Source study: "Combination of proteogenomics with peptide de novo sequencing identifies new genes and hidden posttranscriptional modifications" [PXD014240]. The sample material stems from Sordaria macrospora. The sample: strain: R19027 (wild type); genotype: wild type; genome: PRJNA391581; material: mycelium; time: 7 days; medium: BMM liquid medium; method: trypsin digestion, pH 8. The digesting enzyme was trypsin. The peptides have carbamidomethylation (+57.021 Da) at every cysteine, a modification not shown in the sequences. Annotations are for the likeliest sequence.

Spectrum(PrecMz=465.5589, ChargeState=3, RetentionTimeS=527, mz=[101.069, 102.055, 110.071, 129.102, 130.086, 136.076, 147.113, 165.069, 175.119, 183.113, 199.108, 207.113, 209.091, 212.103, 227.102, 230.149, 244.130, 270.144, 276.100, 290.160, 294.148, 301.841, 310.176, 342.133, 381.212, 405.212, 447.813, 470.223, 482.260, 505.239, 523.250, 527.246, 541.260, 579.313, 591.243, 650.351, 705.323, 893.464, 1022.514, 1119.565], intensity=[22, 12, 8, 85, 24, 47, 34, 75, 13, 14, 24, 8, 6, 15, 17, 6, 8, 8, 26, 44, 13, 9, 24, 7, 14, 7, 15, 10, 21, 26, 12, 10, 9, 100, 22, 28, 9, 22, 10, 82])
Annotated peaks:
147.113 y1
310.176 y2
381.212 y3
482.260 y4
579.313 y5
290.160 y5^2
650.351 y6
893.464 y8
1022.514 y9
1119.565 y10
276.100 b2
129.102 y1-H2O
130.086 y1-NH3
212.103 b2-CH4SO
199.108 internal PT
209.091 internal PE-H2O
227.102 internal PE
244.130 internal DK
270.144 internal APT
470.223 internal PEDK
541.260 internal PEDKA
101.069 imm Q
102.055 imm E
136.076 imm Y
Best hit: M(+15.99)QPEDKAPTAYK
ID confidence: near certain, 99%
PTMs: oxidation on M1
Precursor mass error: +0.1 ppm
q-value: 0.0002
Species: Sordaria macrospora
Order not shown by the fragments: M1-Q2, D5-K6